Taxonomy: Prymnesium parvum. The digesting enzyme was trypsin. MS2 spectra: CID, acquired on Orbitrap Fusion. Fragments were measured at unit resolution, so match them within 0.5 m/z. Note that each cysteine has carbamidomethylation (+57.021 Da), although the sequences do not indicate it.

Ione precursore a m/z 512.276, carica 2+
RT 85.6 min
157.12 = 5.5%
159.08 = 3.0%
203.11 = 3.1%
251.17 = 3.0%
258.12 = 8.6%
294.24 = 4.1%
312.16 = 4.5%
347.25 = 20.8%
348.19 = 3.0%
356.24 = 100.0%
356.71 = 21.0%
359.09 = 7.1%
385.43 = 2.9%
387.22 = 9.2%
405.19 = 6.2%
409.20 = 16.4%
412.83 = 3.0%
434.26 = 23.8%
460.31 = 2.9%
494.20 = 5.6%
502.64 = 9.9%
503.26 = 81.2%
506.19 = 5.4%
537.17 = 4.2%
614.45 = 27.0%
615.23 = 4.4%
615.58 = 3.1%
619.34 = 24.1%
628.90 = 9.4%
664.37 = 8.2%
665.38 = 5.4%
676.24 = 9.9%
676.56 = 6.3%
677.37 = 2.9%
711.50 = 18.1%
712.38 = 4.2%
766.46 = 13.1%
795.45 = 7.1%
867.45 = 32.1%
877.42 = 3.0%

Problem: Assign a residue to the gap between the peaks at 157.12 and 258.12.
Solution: Observed difference: 101.00. Matching residue: threonine (T). Residue mass: 101.05.

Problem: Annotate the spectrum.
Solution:
619.34,y5
766.46,y6
867.45,y7
434.26,y7^2
157.12,b2
258.12,b3
877.42,b8
387.22,b4-18
503.26,parent-18^2

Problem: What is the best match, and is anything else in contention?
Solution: GVTFPVFEK
Confidence: 0.98

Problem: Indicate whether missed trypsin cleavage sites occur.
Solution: No, none.

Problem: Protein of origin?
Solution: Glutathione peroxidase (AB1Y20_016404, A0AB34ICM8), residues 116 to 124; the same sequence is also encoded elsewhere (other genes: 1).

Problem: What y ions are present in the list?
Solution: y5, y6 and y7.

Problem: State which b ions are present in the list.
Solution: b2, b3 and b8.